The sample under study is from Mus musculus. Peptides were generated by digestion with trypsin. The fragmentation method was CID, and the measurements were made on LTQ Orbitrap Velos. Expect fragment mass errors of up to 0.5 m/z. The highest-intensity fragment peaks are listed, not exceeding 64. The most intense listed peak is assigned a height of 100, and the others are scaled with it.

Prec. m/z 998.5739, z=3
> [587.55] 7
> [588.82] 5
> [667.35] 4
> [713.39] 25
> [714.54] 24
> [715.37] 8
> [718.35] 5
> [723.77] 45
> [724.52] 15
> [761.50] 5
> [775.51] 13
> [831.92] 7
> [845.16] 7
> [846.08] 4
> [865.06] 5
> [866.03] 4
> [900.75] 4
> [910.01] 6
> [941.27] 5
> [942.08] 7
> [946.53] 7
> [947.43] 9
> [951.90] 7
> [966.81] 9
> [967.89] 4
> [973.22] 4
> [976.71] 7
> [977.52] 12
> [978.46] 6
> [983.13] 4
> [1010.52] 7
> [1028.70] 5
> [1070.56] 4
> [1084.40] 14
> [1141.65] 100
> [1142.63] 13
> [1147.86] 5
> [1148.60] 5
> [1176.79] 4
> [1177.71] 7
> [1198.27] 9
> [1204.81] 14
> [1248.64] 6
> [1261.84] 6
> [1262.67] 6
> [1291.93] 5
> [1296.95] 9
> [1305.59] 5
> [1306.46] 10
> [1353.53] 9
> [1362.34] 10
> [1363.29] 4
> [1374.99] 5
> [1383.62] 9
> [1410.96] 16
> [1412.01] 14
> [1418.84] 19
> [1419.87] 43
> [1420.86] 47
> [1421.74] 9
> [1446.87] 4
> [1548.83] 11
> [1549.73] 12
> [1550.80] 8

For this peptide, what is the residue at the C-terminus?
Arginine [R].

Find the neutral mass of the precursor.
By the relation M = (m/z − 1.00728) × 3, M is 2992.700 Da.

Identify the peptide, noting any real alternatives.
(tmt)-K(tmt)LFEAEEQDLFK(tmt)DIQSLPR (99%)

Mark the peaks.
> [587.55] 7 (b1)
> [588.82] 5 (b6^2+)
> [667.35] 4 (unassigned)
> [713.39] 25 (y6)
> [714.54] 24 (unassigned)
> [715.37] 8 (unassigned)
> [718.35] 5 (unassigned)
> [723.77] 45 (y10^2+)
> [724.52] 15 (unassigned)
> [761.50] 5 (unassigned)
> [775.51] 13 (unassigned)
> [831.92] 7 (unassigned)
> [845.16] 7 (y12^2+)
> [846.08] 4 (unassigned)
> [865.06] 5 (unassigned)
> [866.03] 4 (unassigned)
> [900.75] 4 (unassigned)
> [910.01] 6 (unassigned)
> [941.27] 5 (unassigned)
> [942.08] 7 (unassigned)
> [946.53] 7 (unassigned)
> [947.43] 9 (unassigned)
> [951.90] 7 (unassigned)
> [966.81] 9 (unassigned)
> [967.89] 4 (unassigned)
> [973.22] 4 (unassigned)
> [976.71] 7 (b4)
> [977.52] 12 (unassigned)
> [978.46] 6 (unassigned)
> [983.13] 4 (unassigned)
> [1010.52] 7 (unassigned)
> [1028.70] 5 (unassigned)
> [1070.56] 4 (unassigned)
> [1084.40] 14 (unassigned)
> [1141.65] 100 (unassigned)
> [1142.63] 13 (unassigned)
> [1147.86] 5 (y17^2+)
> [1148.60] 5 (unassigned)
> [1176.79] 4 (b6)
> [1177.71] 7 (unassigned)
> [1198.27] 9 (unassigned)
> [1204.81] 14 (unassigned)
> [1248.64] 6 (unassigned)
> [1261.84] 6 (b15^2+)
> [1262.67] 6 (unassigned)
> [1291.93] 5 (unassigned)
> [1296.95] 9 (unassigned)
> [1305.59] 5 (unassigned)
> [1306.46] 10 (unassigned)
> [1353.53] 9 (unassigned)
> [1362.34] 10 (unassigned)
> [1363.29] 4 (unassigned)
> [1374.99] 5 (unassigned)
> [1383.62] 9 (unassigned)
> [1410.96] 16 (unassigned)
> [1412.01] 14 (unassigned)
> [1418.84] 19 (unassigned)
> [1419.87] 43 (unassigned)
> [1420.86] 47 (unassigned)
> [1421.74] 9 (unassigned)
> [1446.87] 4 (unassigned)
> [1548.83] 11 (b9)
> [1549.73] 12 (b9 M+1)
> [1550.80] 8 (unassigned)